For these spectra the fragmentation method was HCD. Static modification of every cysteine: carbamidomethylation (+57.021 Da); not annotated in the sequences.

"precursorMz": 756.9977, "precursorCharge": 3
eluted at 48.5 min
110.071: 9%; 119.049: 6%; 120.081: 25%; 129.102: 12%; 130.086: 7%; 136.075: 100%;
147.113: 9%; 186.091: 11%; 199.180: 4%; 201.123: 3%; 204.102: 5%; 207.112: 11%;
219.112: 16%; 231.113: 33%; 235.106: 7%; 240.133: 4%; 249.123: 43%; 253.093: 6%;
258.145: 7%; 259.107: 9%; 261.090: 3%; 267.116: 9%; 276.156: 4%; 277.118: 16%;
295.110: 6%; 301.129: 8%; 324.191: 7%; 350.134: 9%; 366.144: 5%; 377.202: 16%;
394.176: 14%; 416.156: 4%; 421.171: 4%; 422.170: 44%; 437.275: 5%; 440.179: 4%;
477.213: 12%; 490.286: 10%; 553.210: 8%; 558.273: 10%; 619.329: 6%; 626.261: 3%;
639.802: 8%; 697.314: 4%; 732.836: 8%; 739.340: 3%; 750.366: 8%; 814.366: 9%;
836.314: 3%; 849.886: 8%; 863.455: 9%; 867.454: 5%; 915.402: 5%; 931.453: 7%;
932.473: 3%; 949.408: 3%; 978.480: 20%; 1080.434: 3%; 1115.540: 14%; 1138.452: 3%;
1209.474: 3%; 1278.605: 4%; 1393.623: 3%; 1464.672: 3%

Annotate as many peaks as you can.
{"immonium H": 110.071, "immonium F": 120.081, "y1-18": 129.102, "y1-17": 130.086, "immonium Y": 136.075, "y1": 147.113, "int(AY-28)": 207.112, "int(AY)": 235.106, "a2": 249.123, "int(HD)": 253.093, "y2-18": 258.145, "b2-18": 259.107, "int(ME)": 261.090, "int(YM-28)": 267.116, "y2": 276.156, "b2": 277.118, "int(YM)": 295.110, "int(YH)": 301.129, "int(YAD)": 350.134, "y3": 377.202, "int(DYH)": 416.156, "int(AYAD)": 421.171, "b3-18": 422.170, "b3": 440.179, "y4": 490.286, "b4-18": 553.210, "y9(2+)": 558.273, "y5": 619.329, "y10(2+)": 639.802, "y11(2+)": 697.314, "y12(2+)": 732.836, "y6": 750.366, "y13(2+)": 814.366, "y14(2+)": 849.886, "y7": 863.455, "y15(2+)": 915.402, "y8": 978.480, "y9": 1115.540, "y10": 1278.605, "y11": 1393.623, "y12": 1464.672}

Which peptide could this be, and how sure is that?
1. EFYMAYADYHDLMEITEK [99%]

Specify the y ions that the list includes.
y1, y2, y3, y4, y5, y6, y7, y8, y9, y10, y11, y12, y13, y14 and y15.

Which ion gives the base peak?
You are looking at immonium Y at m/z 136.075, which corresponds to the immonium ion of tyrosine.